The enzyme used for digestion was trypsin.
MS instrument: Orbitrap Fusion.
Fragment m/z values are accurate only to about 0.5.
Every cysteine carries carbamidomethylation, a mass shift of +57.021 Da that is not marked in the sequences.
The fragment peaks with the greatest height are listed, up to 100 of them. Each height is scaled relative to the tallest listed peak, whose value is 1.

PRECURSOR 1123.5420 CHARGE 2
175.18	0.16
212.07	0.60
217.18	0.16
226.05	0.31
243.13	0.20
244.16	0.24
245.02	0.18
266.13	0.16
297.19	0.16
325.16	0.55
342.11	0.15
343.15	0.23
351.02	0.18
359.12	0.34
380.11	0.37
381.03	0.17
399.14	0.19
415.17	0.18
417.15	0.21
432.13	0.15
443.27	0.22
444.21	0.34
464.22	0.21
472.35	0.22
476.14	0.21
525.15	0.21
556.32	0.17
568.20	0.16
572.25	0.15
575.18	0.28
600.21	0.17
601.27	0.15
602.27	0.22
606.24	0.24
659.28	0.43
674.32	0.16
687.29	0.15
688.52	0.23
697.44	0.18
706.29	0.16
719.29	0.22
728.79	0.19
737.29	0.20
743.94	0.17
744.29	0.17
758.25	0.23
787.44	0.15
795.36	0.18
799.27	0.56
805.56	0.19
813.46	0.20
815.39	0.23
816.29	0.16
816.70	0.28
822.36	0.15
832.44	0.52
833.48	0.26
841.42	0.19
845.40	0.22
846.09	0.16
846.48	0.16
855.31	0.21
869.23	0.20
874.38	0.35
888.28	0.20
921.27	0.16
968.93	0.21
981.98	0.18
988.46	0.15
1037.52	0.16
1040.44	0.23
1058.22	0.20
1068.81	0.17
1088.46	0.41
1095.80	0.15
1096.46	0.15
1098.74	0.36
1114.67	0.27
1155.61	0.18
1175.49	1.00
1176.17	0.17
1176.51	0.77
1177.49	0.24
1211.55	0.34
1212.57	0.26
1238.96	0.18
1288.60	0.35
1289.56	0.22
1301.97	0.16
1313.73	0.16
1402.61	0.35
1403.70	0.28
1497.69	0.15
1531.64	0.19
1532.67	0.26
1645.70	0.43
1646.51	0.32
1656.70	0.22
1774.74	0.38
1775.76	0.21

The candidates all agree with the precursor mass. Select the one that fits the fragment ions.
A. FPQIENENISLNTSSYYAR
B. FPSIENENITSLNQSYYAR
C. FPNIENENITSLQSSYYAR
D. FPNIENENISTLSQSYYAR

D: FPNIENENISTLSQSYYAR. Series b and y, matched ions: 5 for A, 7 for B, 15 for C and 17 for D.

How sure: 0.99
Fragment annotation: {"175.18": "y1", "245.02": "b2", "342.11": "b3-NH3", "359.12": "b3", "444.21": "a4", "572.25": "y4", "601.27": "b5", "659.28": "y5", "687.29": "a6", "787.44": "y6", "874.38": "y7", "1088.46": "y9", "1114.67": "precursor-H2O(2+)", "1175.49": "y10", "1288.60": "y11", "1289.56": "y11 13C", "1402.61": "y12", "1403.70": "y12 13C", "1531.64": "y13", "1645.70": "y14", "1646.51": "y14 13C", "1656.70": "b15-H2O", "1774.74": "y15", "1775.76": "y15 13C"}